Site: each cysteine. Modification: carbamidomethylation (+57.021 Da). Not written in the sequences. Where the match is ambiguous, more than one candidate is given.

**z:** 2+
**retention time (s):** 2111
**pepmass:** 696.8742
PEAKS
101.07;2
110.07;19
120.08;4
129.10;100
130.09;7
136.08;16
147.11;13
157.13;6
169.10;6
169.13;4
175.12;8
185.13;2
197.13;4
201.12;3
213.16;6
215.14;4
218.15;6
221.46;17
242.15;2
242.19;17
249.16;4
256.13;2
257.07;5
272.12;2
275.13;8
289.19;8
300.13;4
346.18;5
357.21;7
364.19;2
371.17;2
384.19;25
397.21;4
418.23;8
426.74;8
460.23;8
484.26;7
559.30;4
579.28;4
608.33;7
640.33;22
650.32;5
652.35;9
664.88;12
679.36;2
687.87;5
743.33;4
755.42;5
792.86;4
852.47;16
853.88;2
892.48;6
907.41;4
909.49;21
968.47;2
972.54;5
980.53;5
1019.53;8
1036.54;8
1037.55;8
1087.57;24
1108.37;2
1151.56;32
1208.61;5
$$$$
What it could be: {"ALGGGGAGPPVVGGGGGR": "confident"}
Formula: C58H97N21O19 | Theoretical neutral mass: 1391.7270 Da | Explained intensity: 21% | Cleavages seen: 10 of 17 | Observed mass: 1391.734 Da
Peak labels: y1 +R = 175.12; y6 = 460.23; y7 +V = 559.30; y9 +PV = 755.42; y10 +P = 852.47; y10(2+) = 426.74; y11 +G = 909.49; y12 +A = 980.53; y13 +G = 1037.55; y16 +GGG = 1208.61; b2 +AL = 185.13; b3 +G = 242.15; b7 = 484.26; y10-17(2+) = 418.23; b13-18 = 972.54; a2 = 157.13; precursor-18(2+) = 687.87
Probable co-eluting peptide: LKDGSTM(ox)LIEAAK (2+), giving y1 = 147.11; y2 = 218.15; b2 = 242.19; y3 = 289.19; b3 = 357.21; y8 = 892.48; y10 = 1036.54; y11 = 1151.56

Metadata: Derived from Homo sapiens. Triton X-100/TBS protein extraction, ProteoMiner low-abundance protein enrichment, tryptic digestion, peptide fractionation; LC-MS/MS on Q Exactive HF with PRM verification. Spectra were acquired by HCD fragmentation.